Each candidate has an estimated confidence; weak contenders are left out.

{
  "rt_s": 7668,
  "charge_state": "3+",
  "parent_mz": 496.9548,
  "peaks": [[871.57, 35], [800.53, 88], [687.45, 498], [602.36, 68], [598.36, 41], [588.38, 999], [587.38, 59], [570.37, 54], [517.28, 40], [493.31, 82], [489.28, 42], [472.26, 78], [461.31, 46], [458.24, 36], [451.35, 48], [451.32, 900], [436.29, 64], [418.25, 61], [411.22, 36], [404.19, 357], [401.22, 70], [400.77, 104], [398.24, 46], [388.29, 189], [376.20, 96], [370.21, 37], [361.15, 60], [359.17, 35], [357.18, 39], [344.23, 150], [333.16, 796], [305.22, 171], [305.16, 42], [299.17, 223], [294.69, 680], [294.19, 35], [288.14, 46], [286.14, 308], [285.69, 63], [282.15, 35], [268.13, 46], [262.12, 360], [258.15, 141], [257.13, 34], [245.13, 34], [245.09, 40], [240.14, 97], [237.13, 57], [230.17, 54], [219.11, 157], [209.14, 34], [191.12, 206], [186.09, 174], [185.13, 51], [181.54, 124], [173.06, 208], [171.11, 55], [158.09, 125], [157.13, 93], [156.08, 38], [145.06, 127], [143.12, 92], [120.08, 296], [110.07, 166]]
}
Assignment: DGLAFNAIVHK[TMTpro]
Probability: 99%
Modified residues: a TMTpro tag on K11
Molecular formula: C62[13C]7H110N16[15N]2O18
Theoretical neutral mass: 1487.8421 Da
Mass error: +0.3 ppm
Taxon: Mus musculus
Observed mass: 1487.843 Da
Order not shown by the fragments: D1-G2
Ion assignments:
mz,ion
110.07,imm(H)
120.08,imm(F)
143.12,GL-CO internal
145.06,a2
157.13,LA-CO internal
158.09,NA-CO internal
171.11,GL internal
173.06,b2
185.13,LA internal
186.09,NA internal
191.12,AF-CO internal
209.14,VH-CO internal
219.11,AF internal
237.13,VH internal
258.15,a3
262.12,FN internal
268.13,b3-H2O
286.14,b3
294.69,y2++
299.17,NAI internal
305.22,cleaved tag
333.16,AFN internal
344.23,y3++
357.18,b4
398.24,NAIV internal
400.77,y4++
404.19,AFNA internal
436.29,y5++
451.32,y1
493.31,y6++
570.37,y2-H2O
588.38,y2
602.36,y8++
687.45,y3
800.53,y4
871.57,y5

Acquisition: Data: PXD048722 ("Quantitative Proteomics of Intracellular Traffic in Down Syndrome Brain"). Material from Mus musculus was analysed. Conditions of this sample: strain: Ts65Dn x B6C3F1 offspring; material: cerebral cortex synaptic fraction; extract: Triton-insoluble synaptic fraction. Proteolytic enzyme: trypsin. Instrument of acquisition: Orbitrap Fusion.